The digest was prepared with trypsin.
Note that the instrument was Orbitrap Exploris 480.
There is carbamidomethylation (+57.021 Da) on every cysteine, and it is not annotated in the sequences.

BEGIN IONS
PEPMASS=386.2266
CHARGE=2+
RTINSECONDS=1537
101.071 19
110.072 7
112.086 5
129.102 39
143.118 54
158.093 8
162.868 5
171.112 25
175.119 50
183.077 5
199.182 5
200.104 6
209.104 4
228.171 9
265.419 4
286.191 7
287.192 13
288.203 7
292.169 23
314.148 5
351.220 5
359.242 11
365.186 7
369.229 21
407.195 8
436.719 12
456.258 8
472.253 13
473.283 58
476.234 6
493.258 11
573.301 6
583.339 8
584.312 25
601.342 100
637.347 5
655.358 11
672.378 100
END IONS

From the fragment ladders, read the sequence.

The neutral mass is 770.439 Da for the 2+ precursor at m/z 386.2266.

Starting from water plus a proton (19.018), the y series reads from the C-terminus:
y1 175.119: +156.101 = R
y2 288.203: +113.084 = L/I
y3 359.242: +71.039 = A
y4 473.283: +114.041 = N
y5 601.342: +128.059 = Q
y6 672.378: +71.036 = A
Difference between MH+ and the last y ion: 99.07 = V

The spectrum matches VAQNAIR, whose calculated mass is 770.440 Da. The mass differences alone cannot distinguish L from I.

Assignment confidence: secure, 99%
Ion assignments: y(5) (601.342) | y(6) (672.378) | y(4) (473.283) | a(2) (143.118) | y(1) (175.119) | b(2) (171.112) | y(5)-NH3 (584.312) | imm Q (101.071) | y(3) (359.242) | y(6)-NH3 (655.358) | y(1)-NH3 (158.093) | y(4)-NH3 (456.258) | y(2) (288.203) | internal AQ (200.104) | imm R-NH3 (112.086) | internal AQN (314.148)